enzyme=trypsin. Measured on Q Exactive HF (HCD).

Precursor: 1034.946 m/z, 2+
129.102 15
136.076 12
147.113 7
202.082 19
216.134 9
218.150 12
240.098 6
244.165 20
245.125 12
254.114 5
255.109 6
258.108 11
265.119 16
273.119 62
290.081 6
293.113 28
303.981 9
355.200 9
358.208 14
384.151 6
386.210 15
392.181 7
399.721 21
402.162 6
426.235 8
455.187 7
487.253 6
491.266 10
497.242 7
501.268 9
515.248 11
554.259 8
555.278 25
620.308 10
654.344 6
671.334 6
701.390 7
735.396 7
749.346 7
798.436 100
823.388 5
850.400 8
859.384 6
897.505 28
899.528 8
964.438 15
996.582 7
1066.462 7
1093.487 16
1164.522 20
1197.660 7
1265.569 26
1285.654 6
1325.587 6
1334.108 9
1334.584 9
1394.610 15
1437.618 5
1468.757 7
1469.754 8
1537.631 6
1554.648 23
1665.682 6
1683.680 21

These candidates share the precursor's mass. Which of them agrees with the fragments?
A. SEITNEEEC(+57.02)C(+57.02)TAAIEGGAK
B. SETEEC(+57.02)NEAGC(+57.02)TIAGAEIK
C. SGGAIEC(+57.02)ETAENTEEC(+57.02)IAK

Candidate C, SGGAIEC(+57.02)ETAENTEEC(+57.02)IAK. Counting the matched b and y ions gives 2 for A, 1 for B and 16 for C.

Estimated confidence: 0.99
Labelled peaks: 147.113 [y1]; 218.150 [y2]; 491.266 [y4]; 620.308 [y5]; 749.346 [y6]; 850.400 [y7]; 964.438 [y8]; 1093.487 [y9]; 1164.522 [y10]; 1265.569 [y11]; 1394.610 [y12]; 1554.648 [y13]; 1683.680 [y14]; 202.082 [b3]; 273.119 [b4]; 515.248 [b6]; 129.102 [y1-H2O]; 1537.631 [y13-NH3]; 1665.682 [y14-H2O]; 255.109 [b4-H2O]; 497.242 [b6-H2O]; 245.125 [a4]; 487.253 [a6]